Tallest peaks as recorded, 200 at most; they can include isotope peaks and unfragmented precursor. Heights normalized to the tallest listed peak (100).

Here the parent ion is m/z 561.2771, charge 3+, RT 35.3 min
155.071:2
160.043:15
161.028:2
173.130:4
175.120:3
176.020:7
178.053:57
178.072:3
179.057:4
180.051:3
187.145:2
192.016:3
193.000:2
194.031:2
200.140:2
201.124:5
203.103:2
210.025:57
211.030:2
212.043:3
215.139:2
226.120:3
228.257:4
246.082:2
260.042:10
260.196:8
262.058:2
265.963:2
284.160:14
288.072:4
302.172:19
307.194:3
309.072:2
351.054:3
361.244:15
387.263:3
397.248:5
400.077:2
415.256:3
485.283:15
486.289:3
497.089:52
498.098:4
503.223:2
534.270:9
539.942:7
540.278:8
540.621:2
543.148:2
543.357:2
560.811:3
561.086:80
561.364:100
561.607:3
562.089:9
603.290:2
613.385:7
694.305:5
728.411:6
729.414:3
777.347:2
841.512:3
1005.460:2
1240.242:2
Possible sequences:
* RYVDC[+57.0215]M[+15.9949]LDKPNVR (probable, 90%)
Chemical formula: C70H116N22O22S2
Theoretical neutral mass: 1680.8076 Da
Intensity explained: 9%
Cleavages seen: 6 of 12
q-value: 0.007
Measured neutral mass: 1680.809 Da
Stretches of unproven order: R1-D4, M6-L7, P10-V12
Fragment assignments: 175.120: y1, 307.194: y5++, 485.283: y4, 486.289: y4 M+1, 534.270: b4, 613.385: y5, 694.305: b5, 728.411: y6, 729.414: y6 M+1

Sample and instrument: The sample comes from Temnothorax nylanderi. Protease used: trypsin. Data were collected with HCD fragmentation on Q Exactive HF.